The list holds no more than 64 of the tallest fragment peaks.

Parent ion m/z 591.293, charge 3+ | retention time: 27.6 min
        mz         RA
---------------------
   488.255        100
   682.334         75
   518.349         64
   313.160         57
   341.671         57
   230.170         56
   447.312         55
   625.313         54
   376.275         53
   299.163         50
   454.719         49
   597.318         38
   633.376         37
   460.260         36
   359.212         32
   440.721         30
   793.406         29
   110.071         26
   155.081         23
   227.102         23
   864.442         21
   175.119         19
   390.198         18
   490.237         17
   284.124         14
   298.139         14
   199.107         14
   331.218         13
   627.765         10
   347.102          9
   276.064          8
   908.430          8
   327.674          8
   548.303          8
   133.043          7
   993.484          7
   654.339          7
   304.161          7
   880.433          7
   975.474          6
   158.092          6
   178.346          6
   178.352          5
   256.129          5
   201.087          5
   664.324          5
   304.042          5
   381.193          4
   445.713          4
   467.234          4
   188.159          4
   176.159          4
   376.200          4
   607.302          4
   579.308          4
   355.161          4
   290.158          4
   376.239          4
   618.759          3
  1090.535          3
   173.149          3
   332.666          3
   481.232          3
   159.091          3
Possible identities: {"(tmt)-EEHGPEAC(cam)DAAK(tmt)": 0.99}
PTMs: a TMT 6/10/11-plex tag on the N-terminus, carbamidomethylation on C8 and a TMT 6/10/11-plex tag on K12 | Calculated monoisotopic mass: 1770.8612 Da | Intensity explained: 86% | Backbone bonds with an ion: 11 of 11 | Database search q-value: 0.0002 | Residues the ladder does not order: none
Fragment matches: 488.255 b2, 682.334 b4, 518.349 y3, 313.160 b3++, 341.671 b4++, 230.170 whole tag, 447.312 y2, 625.313 b3, 376.275 y1, 454.719 b6++, 597.318 a3, 633.376 y4, 460.260 a2, 359.212 b1, 793.406 y5, 110.071 H immonium, 155.081 GP internal, 227.102 PE internal, 864.442 y6, 390.198 b5++, 490.237 b7++, 284.124 GPE internal, 298.139 PEA internal, 199.107 PE-CO internal, 331.218 a1, 627.765 b9++, 347.102 AC(cam)D internal, 276.064 C(cam)D internal, 908.430 b6, 133.043 C(cam) immonium, 993.484 y7, 654.339 a4, 880.433 a6, 975.474 y7-H2O, 201.087 EA internal, 664.324 b4-H2O, 381.193 b5-H2O++, 445.713 b6-H2O++, 607.302 b3-H2O, 355.161 GPEA internal, 618.759 b9-H2O++, 1090.535 y8, 332.666 b4-H2O++, 481.232 b7-H2O++

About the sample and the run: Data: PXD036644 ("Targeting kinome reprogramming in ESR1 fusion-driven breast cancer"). Organisms in this study: Homo sapiens and Mus musculus. The study profiles proteome, phosphoproteome and enriched kinome of estrogen receptor-positive breast cancer patient-derived xenograft tumors, including ESR1 fusion-driven models, to find kinase reprogramming that could be targeted. Tumors were compared in multiplexed TMT experiments with deep fractionation and by targeted kinobead assays. The sample: material: patient-derived xenograft tumor; clinical group: ER-positive breast cancer; fraction: 04. The proteins had been digested by trypsin. Mass spectrometer LTQ Orbitrap, fragmentation HCD.